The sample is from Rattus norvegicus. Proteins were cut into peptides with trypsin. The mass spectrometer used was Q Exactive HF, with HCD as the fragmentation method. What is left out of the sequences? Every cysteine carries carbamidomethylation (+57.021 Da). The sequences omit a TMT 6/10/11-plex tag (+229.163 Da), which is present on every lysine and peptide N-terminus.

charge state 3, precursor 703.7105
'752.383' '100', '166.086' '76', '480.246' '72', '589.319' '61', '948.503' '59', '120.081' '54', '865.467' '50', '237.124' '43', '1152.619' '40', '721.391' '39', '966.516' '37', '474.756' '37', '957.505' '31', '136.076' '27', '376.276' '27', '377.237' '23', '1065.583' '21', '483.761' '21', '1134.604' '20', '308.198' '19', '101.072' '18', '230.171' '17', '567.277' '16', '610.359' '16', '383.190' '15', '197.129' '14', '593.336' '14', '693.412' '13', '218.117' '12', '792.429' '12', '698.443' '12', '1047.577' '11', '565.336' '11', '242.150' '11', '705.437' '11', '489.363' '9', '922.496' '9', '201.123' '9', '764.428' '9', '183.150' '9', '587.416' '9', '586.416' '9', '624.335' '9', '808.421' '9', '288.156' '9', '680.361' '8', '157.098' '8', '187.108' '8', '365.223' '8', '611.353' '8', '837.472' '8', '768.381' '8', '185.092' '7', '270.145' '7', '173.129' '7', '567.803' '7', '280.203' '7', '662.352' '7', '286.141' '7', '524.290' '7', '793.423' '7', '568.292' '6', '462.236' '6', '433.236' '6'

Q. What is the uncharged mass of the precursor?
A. 2108.110 Da, i.e. (m/z − 1.00728) × 3.

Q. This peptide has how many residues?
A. 17 amino acid residues.

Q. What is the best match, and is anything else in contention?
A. FPDYLTVSPPIGDLQAF, almost certain

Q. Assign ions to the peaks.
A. 101.072: imm. Q; 120.081: imm. F; 136.076: imm. Y; 157.098: internal SP-CO; 166.086: y1; 173.129: internal TV-CO; 185.092: internal SP; 187.108: internal VS; 201.123: internal TV; 230.171: tag ion; 237.124: y2; 242.150: internal LQ; 270.145: internal TVS-H2O; 286.141: internal IGD; 288.156: internal TVS; 308.198: internal PPI; 377.237: b1; 480.246: internal PPIGD; 589.319: b3; 624.335: internal PIGDLQ; 752.383: b4; 837.472: a5; 865.467: b5; 948.503: b6-H2O; 957.505: y9; 966.516: b6; 1047.577: b7-H2O; 1065.583: b7; 1134.604: b8-H2O; 1152.619: b8